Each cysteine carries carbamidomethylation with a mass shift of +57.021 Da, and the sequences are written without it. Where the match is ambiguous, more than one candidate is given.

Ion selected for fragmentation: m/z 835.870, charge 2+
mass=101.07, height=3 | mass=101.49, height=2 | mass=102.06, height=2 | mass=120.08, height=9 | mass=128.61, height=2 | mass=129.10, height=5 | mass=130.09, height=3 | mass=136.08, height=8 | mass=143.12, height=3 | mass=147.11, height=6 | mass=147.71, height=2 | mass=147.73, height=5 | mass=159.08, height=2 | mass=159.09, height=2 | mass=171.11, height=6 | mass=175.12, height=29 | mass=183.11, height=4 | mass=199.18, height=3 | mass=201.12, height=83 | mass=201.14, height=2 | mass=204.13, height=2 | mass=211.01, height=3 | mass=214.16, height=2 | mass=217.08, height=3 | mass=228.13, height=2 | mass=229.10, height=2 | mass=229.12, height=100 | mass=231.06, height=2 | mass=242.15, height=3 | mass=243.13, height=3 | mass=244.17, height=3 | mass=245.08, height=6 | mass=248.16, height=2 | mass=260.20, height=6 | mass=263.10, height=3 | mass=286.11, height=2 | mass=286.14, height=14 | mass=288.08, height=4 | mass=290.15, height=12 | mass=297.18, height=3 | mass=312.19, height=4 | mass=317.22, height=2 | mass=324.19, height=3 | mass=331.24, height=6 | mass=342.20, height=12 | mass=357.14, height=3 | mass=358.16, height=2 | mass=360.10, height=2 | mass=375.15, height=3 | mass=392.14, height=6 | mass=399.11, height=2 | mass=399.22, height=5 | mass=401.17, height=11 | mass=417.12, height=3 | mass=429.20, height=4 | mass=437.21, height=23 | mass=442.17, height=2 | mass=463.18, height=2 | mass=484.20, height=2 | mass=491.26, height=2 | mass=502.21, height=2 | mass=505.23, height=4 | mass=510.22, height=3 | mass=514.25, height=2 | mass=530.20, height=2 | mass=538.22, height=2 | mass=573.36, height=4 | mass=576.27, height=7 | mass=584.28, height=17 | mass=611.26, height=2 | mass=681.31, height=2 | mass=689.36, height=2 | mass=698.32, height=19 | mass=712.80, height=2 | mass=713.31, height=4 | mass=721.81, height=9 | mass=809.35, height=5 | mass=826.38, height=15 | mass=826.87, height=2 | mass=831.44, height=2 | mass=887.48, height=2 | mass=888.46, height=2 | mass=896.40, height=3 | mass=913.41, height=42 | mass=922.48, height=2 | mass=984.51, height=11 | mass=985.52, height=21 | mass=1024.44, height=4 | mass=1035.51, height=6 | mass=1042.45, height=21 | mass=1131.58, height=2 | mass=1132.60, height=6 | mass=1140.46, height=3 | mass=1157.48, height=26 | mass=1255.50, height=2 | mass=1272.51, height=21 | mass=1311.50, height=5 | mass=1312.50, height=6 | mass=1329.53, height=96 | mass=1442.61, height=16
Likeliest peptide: DLLGDDESQNFFDR, confident, 99%
Modifications: none
Calculated monoisotopic mass: 1669.7220 Da
Bonds covered: 12 of 13
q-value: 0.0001
Observed mass: 1669.725 Da
Labelled peaks:
b(2): 229.12
y(11): 1329.53
a(2): 201.12
y(7): 913.41
y(1): 175.12
y(9): 1157.48
y(3): 437.21
y(10): 1272.51
y(8): 1042.45
y(5): 698.32
y(4): 584.28
y(12): 1442.61
y(6): 826.38
int LGD: 286.14
y(2): 290.15
b(3): 342.20
int LGDD: 401.17
y(12)^2+: 721.81
imm(F): 120.08
int LG: 171.11
y(11)-NH3: 1312.50
int DE: 245.08
y(6)-NH3: 809.35
b(4): 399.22
y(8)-H2O: 1024.44
y(12)-H2O^2+ 13C: 713.31
int GDD: 288.08
int ES: 217.08
int GDDE: 417.12
int LG-CO: 143.12
imm(Q): 101.07
b(3)-H2O: 324.19
y(9)-NH3: 1140.46
int FD: 263.10
imm(E): 102.06
y(12)-H2O^2+: 712.80
b(5): 514.25
int DDE: 360.10
prec-H2O^2+: 826.87
int DD: 231.06
b(6)-H2O: 611.26

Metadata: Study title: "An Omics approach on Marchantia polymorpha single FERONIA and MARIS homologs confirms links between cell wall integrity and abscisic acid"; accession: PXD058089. The sample was sourced from Marchantia polymorpha. Sample details: run type: fraction series; material: thallus with rhizoids; pooled conditions: Tak-1, Tak-2, Mpfer-1, Mpmri-1; extract: strong cation exchange fractionation; fraction: SCX fraction 5. The enzyme used for digestion was trypsin. Recorded with HCD fragmentation (instrument: Q Exactive Plus).